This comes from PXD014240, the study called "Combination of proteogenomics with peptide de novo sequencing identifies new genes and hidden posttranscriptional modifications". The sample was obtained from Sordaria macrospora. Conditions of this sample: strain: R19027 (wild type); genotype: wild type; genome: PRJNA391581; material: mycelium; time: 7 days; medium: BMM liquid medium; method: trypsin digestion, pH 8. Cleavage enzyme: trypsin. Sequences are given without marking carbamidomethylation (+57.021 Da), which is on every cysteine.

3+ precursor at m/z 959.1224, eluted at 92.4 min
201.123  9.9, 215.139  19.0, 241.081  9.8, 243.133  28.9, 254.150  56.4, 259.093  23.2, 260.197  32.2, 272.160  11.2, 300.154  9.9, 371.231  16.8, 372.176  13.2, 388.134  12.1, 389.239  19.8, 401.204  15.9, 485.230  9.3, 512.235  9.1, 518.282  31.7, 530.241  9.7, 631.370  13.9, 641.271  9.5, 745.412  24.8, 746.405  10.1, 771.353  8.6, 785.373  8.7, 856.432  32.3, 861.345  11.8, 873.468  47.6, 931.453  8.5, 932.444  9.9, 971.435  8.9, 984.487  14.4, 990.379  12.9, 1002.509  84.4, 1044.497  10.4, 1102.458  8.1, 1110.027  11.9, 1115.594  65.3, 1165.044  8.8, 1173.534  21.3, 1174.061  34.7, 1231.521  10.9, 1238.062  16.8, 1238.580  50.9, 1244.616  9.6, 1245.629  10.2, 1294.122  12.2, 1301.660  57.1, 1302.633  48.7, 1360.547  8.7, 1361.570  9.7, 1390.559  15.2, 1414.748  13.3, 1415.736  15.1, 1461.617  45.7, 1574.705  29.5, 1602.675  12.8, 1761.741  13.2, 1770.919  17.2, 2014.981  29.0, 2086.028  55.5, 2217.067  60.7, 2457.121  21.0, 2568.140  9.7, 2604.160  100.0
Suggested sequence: ASIEEEMAEDREALGELEQNLEELK - 0.99
Molecular formula: C119H195N31O49S
Calculated monoisotopic mass: 2874.3441 Da
Mass error: +0.5 ppm
Share of listed intensity explained: 73%
Backbone bonds with an ion: 18 of 24
Source protein: Structural maintenance of chromosomes protein (SMACR_04013, A0A8S8ZMK8)
Protein positions: 889-913
Stretches of unproven order: A1-I3, E9-D10, R11-E12, G15-E16, L24-K25
Fragment annotation:
201.12,internal SI
215.14,internal IE-CO
241.08,internal EE-H2O
243.13,internal IE
254.15,b3-H2O+
259.09,internal EE
260.20,y2+
272.16,b3+
300.15,internal LGE
371.23,y3-H2O+
372.18,internal IEE
388.13,internal EEE
389.24,y3+
401.20,b4+
512.24,b5-H2O+
518.28,y4+
530.24,b5+
631.37,y5+
641.27,b6-H2O+
745.41,y6+
856.43,y7-NH3+
873.47,y7+
984.49,y8-H2O+
1002.51,y8+
1115.59,y9+
1165.04,y20-NH3++
1301.66,y11+
1390.56,b12+
1414.75,y12+
1461.62,b13+
1574.71,b14+
1770.92,y15+
2014.98,y17+
2086.03,y18+
2217.07,y19+
2457.12,y21-H2O+
2604.16,y22+